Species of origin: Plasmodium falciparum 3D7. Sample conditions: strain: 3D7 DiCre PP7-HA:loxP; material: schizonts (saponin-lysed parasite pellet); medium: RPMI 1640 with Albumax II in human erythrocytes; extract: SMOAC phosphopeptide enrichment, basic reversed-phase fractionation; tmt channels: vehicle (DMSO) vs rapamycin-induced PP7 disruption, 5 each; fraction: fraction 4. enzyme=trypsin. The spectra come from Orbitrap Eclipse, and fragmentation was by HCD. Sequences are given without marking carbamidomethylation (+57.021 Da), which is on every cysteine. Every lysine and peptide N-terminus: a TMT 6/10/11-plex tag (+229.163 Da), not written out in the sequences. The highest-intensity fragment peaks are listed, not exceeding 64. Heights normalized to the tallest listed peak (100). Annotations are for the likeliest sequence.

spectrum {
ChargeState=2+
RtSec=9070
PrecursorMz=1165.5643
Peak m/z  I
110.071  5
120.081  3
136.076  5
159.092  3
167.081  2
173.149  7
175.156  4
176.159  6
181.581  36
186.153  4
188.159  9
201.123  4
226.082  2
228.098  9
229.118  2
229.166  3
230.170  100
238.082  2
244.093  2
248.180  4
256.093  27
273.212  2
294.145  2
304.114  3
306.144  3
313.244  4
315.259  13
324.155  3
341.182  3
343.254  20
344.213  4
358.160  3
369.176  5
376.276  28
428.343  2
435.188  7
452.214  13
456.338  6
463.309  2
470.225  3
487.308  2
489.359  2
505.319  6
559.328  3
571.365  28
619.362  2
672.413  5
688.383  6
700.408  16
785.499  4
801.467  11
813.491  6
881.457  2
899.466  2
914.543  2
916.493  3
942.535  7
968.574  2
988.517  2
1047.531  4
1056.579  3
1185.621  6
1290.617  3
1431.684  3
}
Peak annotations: cleaved tag = 230.170 | a1 = 315.259 | b1 = 343.254 | LDE internal = 358.160 | y1 = 376.276 | a2 = 428.343 | b2 = 456.338 | y2-H2O = 487.308 | y2 = 505.319 | b3 = 571.365 | y3 = 619.362 | a4 = 672.413 | y4-H3PO4 = 688.383 | b4 = 700.408 | a5 = 785.499 | y5-H3PO4 = 801.467 | b5 = 813.491 | a6 = 914.543 | y6-H3PO4 = 916.493 | b6 = 942.535 | y7-H3PO4 = 1047.531 | b7 = 1056.579 | b8 = 1185.621 | y9-H3PO4 = 1290.617 | b10 = 1431.684
Shortlist: {"LLDELENEMDIS[Phospho]NEK": "confident, 99%"}
Mods: phosphorylation on S12
Formula: C90[13C]8H163N20[15N]2O38PS
Calculated mass: 2329.1166 Da
Mass error: -1.1 ppm
Explained intensity: 58%
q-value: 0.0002
From protein: Syntaxin-6, putative (PF3D7_1452500, Q8IKV1)
Taxon: Plasmodium falciparum
Residues whose order the peaks leave open: M9-D10, I11-S12